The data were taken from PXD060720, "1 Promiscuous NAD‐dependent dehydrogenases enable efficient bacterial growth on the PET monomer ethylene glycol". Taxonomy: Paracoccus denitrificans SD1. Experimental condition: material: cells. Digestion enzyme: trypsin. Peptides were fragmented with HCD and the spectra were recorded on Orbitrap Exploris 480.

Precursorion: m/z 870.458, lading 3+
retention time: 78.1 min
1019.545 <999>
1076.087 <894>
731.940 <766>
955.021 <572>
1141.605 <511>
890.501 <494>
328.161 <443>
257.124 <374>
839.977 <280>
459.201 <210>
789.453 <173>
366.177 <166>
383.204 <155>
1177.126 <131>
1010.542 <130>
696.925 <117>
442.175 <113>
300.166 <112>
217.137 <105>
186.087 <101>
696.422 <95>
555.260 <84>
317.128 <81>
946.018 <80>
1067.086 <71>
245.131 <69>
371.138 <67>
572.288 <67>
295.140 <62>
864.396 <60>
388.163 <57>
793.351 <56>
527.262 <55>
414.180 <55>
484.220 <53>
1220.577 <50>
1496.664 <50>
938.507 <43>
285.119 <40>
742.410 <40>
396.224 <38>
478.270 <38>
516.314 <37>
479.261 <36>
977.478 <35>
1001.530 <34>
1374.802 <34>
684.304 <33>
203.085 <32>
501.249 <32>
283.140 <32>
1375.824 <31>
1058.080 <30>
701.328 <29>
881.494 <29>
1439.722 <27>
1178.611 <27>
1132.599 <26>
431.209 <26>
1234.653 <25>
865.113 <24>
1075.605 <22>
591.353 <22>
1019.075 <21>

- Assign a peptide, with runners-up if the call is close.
  AANAMLEETTDAPILIGRPEVIER [99%]

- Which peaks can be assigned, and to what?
  - y4, 516.314
- y6, 742.410
- y8²⁺, 478.270
- y10²⁺, 591.353
- y12²⁺, 696.422
- y13²⁺, 731.940
- y14²⁺, 789.453
- y15²⁺, 839.977
- y16²⁺, 890.501
- y17²⁺, 955.021
- y18²⁺, 1019.545
- y19²⁺, 1076.087
- y20²⁺, 1141.605
- y21²⁺, 1177.126
- b3, 257.124
- b4, 328.161
- b5, 459.201
- b6, 572.288
- b7, 701.328
- y8-NH3, 938.507
- y12-NH3, 1374.802
- y17-H2O²⁺, 946.018
- y18-H2O²⁺, 1010.542
- y19-H2O²⁺, 1067.086
- y20-H2O²⁺, 1132.599
- b5-NH3, 442.175
- b6-NH3, 555.260
- b7-NH3, 684.304
- a4, 300.166
- a5, 431.209
- AN internal, 186.087
- AM internal, 203.085
- ML-CO internal, 217.137
- ML internal, 245.131
- NAM internal, 317.128
- RPE internal, 383.204
- ANAM internal, 388.163
- y12²⁺ M+1, 696.925

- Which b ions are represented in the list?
  b3, b4, b5, b6 and b7.

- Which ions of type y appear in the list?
  y4, y6, y8, y10, y12, y13, y14, y15, y16, y17, y18, y19, y20 and y21.

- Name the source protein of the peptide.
  Malate dehydrogenase (Oxaloacetate-decarboxylating) (NADP(+))., Phosphate acetyltransferase (Pden_2224, A1B472), residues 461 to 484.

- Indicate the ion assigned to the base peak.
  m/z 1019.545 corresponds to y18²⁺, i.e. the last 18 residues (EETTDAPILIGRPEVIER), charge 2+.